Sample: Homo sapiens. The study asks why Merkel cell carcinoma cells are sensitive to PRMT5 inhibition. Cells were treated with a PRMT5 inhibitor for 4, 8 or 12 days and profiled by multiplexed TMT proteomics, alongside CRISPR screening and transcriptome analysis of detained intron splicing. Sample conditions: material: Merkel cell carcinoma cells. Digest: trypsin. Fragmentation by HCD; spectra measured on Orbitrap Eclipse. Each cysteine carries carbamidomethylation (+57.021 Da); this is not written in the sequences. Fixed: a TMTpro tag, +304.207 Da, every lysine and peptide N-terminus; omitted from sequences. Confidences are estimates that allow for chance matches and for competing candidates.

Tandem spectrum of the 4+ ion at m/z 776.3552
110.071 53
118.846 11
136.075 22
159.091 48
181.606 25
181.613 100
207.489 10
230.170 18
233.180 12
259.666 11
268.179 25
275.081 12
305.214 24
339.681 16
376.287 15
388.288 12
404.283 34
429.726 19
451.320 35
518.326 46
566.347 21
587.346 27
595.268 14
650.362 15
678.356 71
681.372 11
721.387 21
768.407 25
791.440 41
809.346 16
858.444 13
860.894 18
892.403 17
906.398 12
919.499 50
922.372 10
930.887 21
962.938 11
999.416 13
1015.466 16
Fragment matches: no assignments
Rank 1: no confident match
Neutral mass: 3101.392 Da